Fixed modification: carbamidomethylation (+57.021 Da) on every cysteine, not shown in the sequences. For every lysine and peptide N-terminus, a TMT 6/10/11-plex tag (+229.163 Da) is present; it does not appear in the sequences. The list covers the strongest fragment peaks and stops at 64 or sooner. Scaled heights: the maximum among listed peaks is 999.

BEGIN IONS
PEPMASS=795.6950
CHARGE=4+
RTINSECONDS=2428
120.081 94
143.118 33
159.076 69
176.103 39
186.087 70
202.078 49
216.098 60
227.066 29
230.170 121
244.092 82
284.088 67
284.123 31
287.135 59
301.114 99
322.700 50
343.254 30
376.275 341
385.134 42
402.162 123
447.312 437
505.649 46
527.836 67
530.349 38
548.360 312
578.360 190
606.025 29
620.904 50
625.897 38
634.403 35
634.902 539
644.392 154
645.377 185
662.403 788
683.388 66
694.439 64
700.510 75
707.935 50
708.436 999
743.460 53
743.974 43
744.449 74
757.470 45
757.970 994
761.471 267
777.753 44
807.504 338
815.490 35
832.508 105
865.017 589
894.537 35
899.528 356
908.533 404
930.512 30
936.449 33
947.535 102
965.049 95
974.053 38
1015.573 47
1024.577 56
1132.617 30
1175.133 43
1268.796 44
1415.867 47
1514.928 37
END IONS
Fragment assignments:
- 376.28: y1
- 447.31: y2
- 548.36: y3
- 662.40: y4
- 761.47: y5
- 832.51: y6
- 947.54: y7
- 1132.62: y9
- 343.25: b1
- 700.51: b2
- 527.84: b5++
- 578.36: b6++
- 1268.80: b7
- 634.90: b7++
- 1415.87: b8
- 708.44: b8++
- 1514.93: b9
- 757.97: b9++
- 807.50: b10++
- 865.02: b11++
- 908.53: b12++
- 974.05: b13++
- 1024.58: b14++
- 530.35: y3-H2O
- 644.39: y4-H2O
- 645.38: y4-NH3
- 322.70: y4-H2O++
- 743.46: y5-H2O
- 744.45: y5-NH3
- 930.51: y7-NH3
- 625.90: b7-H2O++
- 899.53: b12-H2O++
- 965.05: b13-H2O++
- 1015.57: b14-H2O++
- 159.08: internal-TG
- 186.09: internal-GQ
- 216.10: internal-NT
- 244.09: internal-QD
- 287.14: internal-TGQ
- 301.11: internal-GQD
- 402.16: internal-TGQD
- 120.08: immonium F
- 230.17: tag ion
Best hit: IKPQETLFVVDSMTGQDAVNTAK
ID confidence: 99%
Other contenders: none found
Mods: only the fixed ones; Formula: C132[13C]12H238N31[15N]3O43S; Theoretical neutral mass: 3178.7516 Da; Precursor mass error: -0.2 ppm; Cleavages seen: 19 of 22; Protein match: Signal recognition particle protein (ffh, A0A1Z3W0T6); Protein positions: 211-233; Specificity: one end was not made by the enzyme

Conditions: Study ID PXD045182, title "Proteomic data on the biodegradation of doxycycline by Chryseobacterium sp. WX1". Sample organism: Chryseobacterium sp. P567. The peptides come from proteins digested with trypsin. The instrument was Orbitrap Exploris 480, and the fragmentation method was HCD.